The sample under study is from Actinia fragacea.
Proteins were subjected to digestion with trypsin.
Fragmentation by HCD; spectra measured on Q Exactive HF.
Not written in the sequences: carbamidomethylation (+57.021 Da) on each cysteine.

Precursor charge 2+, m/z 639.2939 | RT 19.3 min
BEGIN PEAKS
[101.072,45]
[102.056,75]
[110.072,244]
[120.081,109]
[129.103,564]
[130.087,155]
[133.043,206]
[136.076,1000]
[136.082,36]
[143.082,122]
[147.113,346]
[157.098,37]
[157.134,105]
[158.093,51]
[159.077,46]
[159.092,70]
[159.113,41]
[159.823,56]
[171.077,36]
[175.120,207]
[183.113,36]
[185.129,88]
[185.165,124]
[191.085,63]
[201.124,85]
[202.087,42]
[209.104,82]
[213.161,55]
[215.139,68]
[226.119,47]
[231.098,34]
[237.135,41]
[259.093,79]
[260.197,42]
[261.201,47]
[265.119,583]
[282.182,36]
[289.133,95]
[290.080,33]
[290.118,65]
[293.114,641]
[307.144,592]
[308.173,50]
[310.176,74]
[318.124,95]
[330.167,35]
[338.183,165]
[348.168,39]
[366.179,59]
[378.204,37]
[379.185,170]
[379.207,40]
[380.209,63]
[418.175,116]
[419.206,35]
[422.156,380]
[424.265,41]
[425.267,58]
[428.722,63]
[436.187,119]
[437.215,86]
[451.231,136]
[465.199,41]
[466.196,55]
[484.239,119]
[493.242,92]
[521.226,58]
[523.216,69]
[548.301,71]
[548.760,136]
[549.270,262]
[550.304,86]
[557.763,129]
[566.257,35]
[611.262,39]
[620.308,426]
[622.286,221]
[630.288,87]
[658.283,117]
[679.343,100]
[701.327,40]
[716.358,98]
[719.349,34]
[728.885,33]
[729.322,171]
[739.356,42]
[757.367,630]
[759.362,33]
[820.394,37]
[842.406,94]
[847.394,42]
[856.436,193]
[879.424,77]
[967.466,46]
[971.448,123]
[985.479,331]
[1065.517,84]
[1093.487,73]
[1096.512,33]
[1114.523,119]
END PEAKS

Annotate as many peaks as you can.
y1	147.113
y2	307.144
y3	436.187
y4	549.270
y5	620.308
y6	757.367
y6²⁺	379.185
y7	856.436
y7²⁺	428.722
y8	985.479
y8²⁺	493.242
y9	1114.523
y9²⁺	557.763
b2	293.114
b3	422.156
b4	521.226
b5	658.283
b6	729.322
b7	842.406
b8	971.448
y1-H2O	129.103
y1-NH3	130.087
y2-H2O	289.133
y2-NH3	290.118
y3-H2O	418.175
y6-H2O	739.356
y8-H2O	967.466
y8-H2O²⁺	484.239
y9-H2O	1096.512
y9-H2O²⁺	548.760
a2	265.119
a6	701.327
prec-H2O²⁺	630.288
int. AL-CO	157.134
int. AL	185.129
int. HA	209.104
int. EE-CO	231.098
int. VH	237.135
int. EE	259.093
int. EC	290.080
int. VHA	308.173
int. EVH-H2O	348.168
int. EVH	366.179
int. EVHA	437.215
int. HALE	451.231
imm(E)	102.056
imm(H)	110.072
imm(C(cam))	133.043
imm(Y)	136.076

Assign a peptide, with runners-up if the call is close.
* YEEVHALECK (near certain)

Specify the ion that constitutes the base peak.
The peak at m/z 136.076 is assigned to imm(Y), which represents the immonium ion of tyrosine.